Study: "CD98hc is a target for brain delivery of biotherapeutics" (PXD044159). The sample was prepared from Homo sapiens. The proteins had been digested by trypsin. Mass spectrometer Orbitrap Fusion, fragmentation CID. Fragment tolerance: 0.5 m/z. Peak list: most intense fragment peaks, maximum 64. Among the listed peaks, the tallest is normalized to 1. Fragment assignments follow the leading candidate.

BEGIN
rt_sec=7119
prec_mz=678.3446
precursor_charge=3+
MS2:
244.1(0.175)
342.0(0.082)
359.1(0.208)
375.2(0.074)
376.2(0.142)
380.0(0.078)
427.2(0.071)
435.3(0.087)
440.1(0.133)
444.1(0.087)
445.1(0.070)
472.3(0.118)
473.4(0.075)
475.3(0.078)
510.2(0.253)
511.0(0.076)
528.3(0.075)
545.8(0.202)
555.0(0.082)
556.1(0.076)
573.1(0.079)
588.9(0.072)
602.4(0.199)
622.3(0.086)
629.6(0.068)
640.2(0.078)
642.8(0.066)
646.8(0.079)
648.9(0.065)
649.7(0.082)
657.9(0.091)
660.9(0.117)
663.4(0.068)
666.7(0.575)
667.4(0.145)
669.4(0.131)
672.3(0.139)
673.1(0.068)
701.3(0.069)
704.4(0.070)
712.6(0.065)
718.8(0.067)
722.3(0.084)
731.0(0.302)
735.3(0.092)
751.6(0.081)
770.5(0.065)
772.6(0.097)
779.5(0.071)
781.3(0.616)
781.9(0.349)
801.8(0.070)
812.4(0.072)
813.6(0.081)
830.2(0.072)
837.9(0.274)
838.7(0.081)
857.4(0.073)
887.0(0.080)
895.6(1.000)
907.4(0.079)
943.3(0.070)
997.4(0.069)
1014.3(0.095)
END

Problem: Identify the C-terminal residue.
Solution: Lysine, symbol K.

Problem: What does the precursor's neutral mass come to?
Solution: A neutral mass of 2032.012 Da follows from (m/z − 1.00728) × 3.

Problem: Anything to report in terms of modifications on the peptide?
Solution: Reportable modification: yes; a TMT 6/10/11-plex tag on K15.

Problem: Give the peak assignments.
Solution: 376.2 y1, 475.3 y2, 622.3 y3, 510.2 y6(2+), 545.8 y7(2+), 602.4 y8(2+), 666.7 y9(2+), 731.0 y10(2+), 781.3 y11(2+), 837.9 y12(2+), 895.6 y13(2+), 244.1 b2, 359.1 b3, 701.3 b6, 830.2 b7, 943.3 b8, 1014.3 b9, 657.9 y9-18(2+), 997.4 b9-17, 472.3 b4 or b8(2+), 672.3 parent-18(3+)

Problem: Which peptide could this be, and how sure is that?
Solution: DQDLTQEIAMEHFVK(tmt) (prob. 99%)

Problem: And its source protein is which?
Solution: A-kinase anchor protein 8-like (AKAP8L, Q9ULX6), residues 463 to 477.

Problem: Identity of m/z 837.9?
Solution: m/z 837.9 is labelled y12(2+), which refers to the last 12 residues (LTQEIAMEHFVK), charge 2+.

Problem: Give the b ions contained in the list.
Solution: b2, b3, b6, b7, b8 and b9.

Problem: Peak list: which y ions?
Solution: y1, y2, y3, y6, y7, y8, y9, y10, y11, y12 and y13.